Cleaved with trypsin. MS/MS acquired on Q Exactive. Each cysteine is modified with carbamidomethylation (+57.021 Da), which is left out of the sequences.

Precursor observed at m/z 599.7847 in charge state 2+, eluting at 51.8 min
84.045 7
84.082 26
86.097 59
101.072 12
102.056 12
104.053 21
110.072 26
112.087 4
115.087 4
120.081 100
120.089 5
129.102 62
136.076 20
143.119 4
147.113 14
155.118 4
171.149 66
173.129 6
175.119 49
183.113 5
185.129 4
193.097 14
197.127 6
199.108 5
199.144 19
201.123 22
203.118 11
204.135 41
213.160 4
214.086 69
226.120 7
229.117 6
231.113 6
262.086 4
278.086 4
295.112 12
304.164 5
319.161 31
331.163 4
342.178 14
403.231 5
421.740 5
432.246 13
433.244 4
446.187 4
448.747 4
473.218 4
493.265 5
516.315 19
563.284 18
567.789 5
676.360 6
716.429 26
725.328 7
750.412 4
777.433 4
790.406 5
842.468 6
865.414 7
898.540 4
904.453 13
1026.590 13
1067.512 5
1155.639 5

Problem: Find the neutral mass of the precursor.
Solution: (m/z − 1.00728) × 2 = 1197.555 Da.

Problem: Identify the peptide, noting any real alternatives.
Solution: FM[Oxidation]NNLMIDGK 0.99

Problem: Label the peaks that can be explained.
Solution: y1 at 147.113; y2 at 204.135; y3 at 319.161; y4 at 432.246; y5 at 563.284; y6 at 676.360; y7 at 790.406; y8 at 904.453; b2 at 295.112; y1-H2O at 129.102; b2-CH4SO at 231.113; int NNL at 342.178; int NNLM at 473.218; imm K-NH3 at 84.082; imm L/I at 86.097; imm M at 104.053; imm F at 120.081

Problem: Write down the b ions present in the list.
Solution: b2.

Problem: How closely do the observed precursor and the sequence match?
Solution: +2.2 ppm, based on a calculated m/z of 599.7834.

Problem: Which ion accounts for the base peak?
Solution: mz=120.081; ion=imm F; description=the immonium ion of phenylalanine

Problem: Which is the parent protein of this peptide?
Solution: Small ribosomal subunit protein uS7 (rpsG, A1B022), residues 26 to 35.